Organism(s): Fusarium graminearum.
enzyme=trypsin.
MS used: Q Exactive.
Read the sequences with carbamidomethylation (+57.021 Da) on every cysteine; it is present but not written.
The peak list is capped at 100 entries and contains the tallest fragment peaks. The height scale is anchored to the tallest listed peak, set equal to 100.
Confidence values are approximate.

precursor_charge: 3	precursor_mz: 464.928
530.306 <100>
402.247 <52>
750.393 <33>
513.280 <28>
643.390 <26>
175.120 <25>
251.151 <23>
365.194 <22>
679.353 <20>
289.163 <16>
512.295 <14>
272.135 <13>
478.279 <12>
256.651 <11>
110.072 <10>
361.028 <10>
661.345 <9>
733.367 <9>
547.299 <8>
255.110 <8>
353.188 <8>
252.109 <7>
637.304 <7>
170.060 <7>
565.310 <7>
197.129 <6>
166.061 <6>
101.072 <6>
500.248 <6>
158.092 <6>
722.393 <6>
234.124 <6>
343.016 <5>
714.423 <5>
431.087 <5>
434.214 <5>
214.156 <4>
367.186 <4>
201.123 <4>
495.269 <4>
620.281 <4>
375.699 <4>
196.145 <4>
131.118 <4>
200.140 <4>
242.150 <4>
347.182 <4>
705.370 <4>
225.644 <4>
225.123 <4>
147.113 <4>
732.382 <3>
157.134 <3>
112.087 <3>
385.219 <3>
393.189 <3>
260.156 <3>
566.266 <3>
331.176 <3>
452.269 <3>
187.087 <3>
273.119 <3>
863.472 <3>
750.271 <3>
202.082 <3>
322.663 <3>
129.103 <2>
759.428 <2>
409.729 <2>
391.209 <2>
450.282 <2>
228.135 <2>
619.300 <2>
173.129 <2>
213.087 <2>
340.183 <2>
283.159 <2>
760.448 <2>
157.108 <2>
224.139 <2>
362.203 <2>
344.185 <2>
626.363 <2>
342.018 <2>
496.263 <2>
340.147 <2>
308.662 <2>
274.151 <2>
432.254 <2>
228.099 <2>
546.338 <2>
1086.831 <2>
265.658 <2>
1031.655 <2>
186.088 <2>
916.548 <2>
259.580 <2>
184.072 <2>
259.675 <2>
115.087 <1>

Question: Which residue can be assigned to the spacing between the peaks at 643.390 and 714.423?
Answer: The match is alanine (A): gap 71.033, residue mass 71.037.

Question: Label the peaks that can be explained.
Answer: 175.120 (y1 +R), 289.163 (y2 +N), 402.247 (y3 +I), 530.306 (y4 +Q), 265.658 (y4^2+), 643.390 (y5 +L), 714.423 (y6 +A), 251.151 (b2 +IH), 365.194 (b3 +N), 478.279 (b4 +L), 565.310 (b5 +S), 283.159 (b5^2+), 679.353 (b6 +N), 340.183 (b6^2+), 750.393 (b7 +A), 375.699 (b7^2+), 863.472 (b8 +L), 157.108 (y1-H2O), 158.092 (y1-NH3), 272.135 (y2-NH3), 385.219 (y3-NH3), 512.295 (y4-H2O), 513.280 (y4-NH3), 626.363 (y5-NH3), 347.182 (b3-H2O), 547.299 (b5-H2O), 274.151 (b5-H2O^2+), 661.345 (b6-H2O), 331.176 (b6-H2O^2+), 732.382 (b7-H2O), 733.367 (b7-NH3), 367.186 (b7-NH3^2+), 450.282 (a4), 722.393 (a7), 173.129 (int(LS-CO)), 184.072 (int(SN-H2O)), 186.088 (int(NA)), 200.140 (int(NL-CO)), 201.123 (int(LS)), 202.082 (int(SN)), 214.156 (int(LQ-CO)), 228.135 (int(NL)), 242.150 (int(LQ)), 252.109 (int(HN)), 255.110 (int(SNA-H2O)), 273.119 (int(SNA)), 101.072 (imm Q), 110.072 (imm H), 112.087 (imm R-NH3)

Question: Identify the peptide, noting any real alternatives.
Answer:
1) IHNLSNALQINR	99%

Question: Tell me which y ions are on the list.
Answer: y1, y2, y3, y4, y5 and y6.

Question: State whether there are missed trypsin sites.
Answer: None were missed.